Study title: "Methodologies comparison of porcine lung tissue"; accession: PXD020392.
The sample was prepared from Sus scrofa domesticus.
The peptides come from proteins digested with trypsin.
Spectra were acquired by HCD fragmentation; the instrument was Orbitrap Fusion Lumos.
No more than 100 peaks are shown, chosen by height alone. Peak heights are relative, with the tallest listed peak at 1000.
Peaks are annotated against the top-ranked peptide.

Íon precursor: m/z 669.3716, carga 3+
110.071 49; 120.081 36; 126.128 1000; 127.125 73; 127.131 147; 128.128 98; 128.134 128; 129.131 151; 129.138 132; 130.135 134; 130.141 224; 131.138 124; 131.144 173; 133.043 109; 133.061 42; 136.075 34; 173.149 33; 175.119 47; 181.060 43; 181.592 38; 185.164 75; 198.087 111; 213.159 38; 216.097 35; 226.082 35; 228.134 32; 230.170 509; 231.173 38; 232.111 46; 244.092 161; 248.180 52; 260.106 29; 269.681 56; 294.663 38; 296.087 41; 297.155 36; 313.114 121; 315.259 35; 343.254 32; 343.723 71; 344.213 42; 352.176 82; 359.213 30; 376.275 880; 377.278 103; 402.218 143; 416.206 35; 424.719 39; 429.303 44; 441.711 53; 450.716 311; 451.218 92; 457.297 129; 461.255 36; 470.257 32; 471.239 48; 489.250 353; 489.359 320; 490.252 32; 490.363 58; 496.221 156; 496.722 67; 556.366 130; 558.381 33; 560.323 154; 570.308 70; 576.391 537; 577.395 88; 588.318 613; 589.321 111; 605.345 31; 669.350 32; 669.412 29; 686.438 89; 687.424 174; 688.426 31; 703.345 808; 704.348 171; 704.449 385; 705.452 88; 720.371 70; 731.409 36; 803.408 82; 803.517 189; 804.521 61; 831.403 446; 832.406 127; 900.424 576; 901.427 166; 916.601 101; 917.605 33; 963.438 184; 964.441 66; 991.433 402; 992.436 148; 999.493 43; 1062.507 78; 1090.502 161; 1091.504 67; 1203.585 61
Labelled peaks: tag reporter at 126.128; tag reporter at 127.125; tag reporter at 127.131; tag reporter at 128.128; tag reporter at 128.134; tag reporter at 129.131; tag reporter at 129.138; tag reporter at 130.135; tag reporter at 130.141; tag reporter at 131.138; tag reporter at 131.144; immonium C(cam) at 133.043; int(VL-CO) at 185.164; int(QS-H2O) at 198.087; int(VL) at 213.159; int(QS) at 216.097; int(VQ) at 228.134; cleaved tag at 230.170; cleaved tag 13C at 231.173; int(C[Carbamidomethyl]V-CO) at 232.111; int(DQ) at 244.092; int(C[Carbamidomethyl]V) at 260.106; y4-H2O++ at 343.723; y4-NH3++ at 344.213; y1 at 376.275; y1 13C at 377.278; b2 at 402.218; a3 at 461.255; b3-H2O at 471.239; b3 at 489.250; y2 at 489.359; b3 13C at 490.252; y2 13C at 490.363; y3-H2O at 558.381; a4 at 560.323; b4-H2O at 570.308; y3 at 576.391; y3 13C at 577.395; b4 at 588.318; b4 13C at 589.321; y4-H2O at 686.438; y4-NH3 at 687.424; y4-NH3 13C at 688.426; b5 at 703.345; b5 13C at 704.348; y4 at 704.449; y4 13C at 705.452; a6 at 803.408; y5 at 803.517; y5 13C at 804.521; b6 at 831.403; b6 13C at 832.406; y6 at 916.601; y6 13C at 917.605; a7 at 963.438; a7 13C at 964.441; b7 at 991.433; b7 13C at 992.436; a8 at 1062.507; b8 at 1090.502; b8 13C at 1091.504; b9 at 1203.585
Candidate: [TMT6plex]-GDSVDQC[Carbamidomethyl]VLVQSIK[TMT6plex]
Conf.: 99%
Modified residues: a TMT 6/10/11-plex tag on the N-terminus, carbamidomethylation on C7 and a TMT 6/10/11-plex tag on K14
Molecular formula: C80[13C]8H150N20[15N]2O28S
Monoisotopic mass: 2005.0920 Da
Matched intensity: 79%
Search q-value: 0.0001
Observed mass: 2005.093 Da
Residues the ladder does not order: G1-D2